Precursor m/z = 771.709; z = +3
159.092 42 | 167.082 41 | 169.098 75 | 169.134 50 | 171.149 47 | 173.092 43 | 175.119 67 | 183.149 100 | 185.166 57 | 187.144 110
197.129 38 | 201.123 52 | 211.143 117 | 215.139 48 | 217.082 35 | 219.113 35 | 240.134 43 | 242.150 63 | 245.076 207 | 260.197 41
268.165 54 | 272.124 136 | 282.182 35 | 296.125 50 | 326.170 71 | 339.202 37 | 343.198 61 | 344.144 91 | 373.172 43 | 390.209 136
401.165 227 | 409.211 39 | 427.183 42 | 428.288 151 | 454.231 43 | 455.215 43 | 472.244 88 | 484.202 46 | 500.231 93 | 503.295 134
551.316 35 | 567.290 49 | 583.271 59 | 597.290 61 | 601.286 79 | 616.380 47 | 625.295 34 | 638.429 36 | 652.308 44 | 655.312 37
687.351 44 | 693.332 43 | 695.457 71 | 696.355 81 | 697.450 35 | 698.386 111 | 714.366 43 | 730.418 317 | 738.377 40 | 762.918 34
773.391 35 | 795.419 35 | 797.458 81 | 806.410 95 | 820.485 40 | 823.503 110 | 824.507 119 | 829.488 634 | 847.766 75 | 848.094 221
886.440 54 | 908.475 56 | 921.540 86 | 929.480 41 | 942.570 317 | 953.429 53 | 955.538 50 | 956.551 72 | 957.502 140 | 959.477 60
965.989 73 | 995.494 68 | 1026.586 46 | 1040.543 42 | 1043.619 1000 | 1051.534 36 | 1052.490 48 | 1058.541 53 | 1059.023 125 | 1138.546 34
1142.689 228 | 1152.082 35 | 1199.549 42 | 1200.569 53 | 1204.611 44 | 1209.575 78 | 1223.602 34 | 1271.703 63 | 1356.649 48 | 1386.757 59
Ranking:
- TADTVHLSPTDAFC[Carbamidomethyl]VFYQLK - 90%
Modifications: carbamidomethylation on C14; Molecular formula: C105H157N25O32S; Theoretical neutral mass: 2312.1147 Da; Share of listed intensity explained: 8%; Bond coverage: 10 of 19; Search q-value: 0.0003; Residues the ladder does not order: T1-A2, D3-H6, S8-D11, Y17-Q18, L19-K20
Peak labels:
957.502	y7
698.386	y5
797.458	y6
1209.575	b12
1356.649	b13
173.092	b2
260.197	y2
738.377	b7
551.316	y4
625.295	b6
1138.546	b11
Probably mixed in: GVDEVTIVNILTNR [z=2] - y1 175.119, b3 272.124, y3 390.209, b4 401.165, y4 503.295, b6 601.286, y5 616.380, b7 714.366, y6 730.418, y7 829.488, y8 942.570, y9 1043.619, y10 1142.689, y12 1386.757

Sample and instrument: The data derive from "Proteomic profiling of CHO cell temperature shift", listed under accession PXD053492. Derived from Cricetulus griseus. The study asks how lowering culture temperature changes the proteome of a monoclonal antibody-producing CHO-K1 cell line. Shake-flask cultures were grown at 37 °C, and after 48 h some flasks were shifted to 31 °C while the others stayed at 37 °C. Cells were sampled for label-free LC-MS/MS proteomics. Cells were lysed in RIPA buffer with sonication, then digested with trypsin by semi-automated SP3. Peptides were separated by nano C18 reversed-phase LC with a 150 min gradient and analysed by Orbitrap DDA (top 20 HCD) in positive mode. Digest: trypsin. Instrument used: Orbitrap Eclipse. Fragmentation used: HCD.